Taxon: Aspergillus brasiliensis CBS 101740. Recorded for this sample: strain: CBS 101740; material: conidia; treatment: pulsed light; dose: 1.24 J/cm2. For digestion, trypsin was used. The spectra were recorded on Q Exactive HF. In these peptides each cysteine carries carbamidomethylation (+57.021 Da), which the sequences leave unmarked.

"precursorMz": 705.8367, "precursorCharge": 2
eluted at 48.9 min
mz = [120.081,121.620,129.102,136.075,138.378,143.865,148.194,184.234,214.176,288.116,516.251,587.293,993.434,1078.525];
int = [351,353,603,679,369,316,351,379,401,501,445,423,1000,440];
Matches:
- RFPDAYENLSQA, very likely
Monoisotopic mass: 1409.6575 Da | Error: +0.9 ppm | Bond coverage: 3 of 11 | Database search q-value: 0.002 | Protein: Uncharacterized protein (ASPBRDRAFT_186543, A0A1L9U6M8) | Residues whose order the peaks leave open: R1-D4, Y6-N8, L9-A12
Annotation: 120.08 imm(F) | 136.08 imm(Y) | 288.12 y3-NH3 | 516.25 b4 | 587.29 b5 | 993.43 b8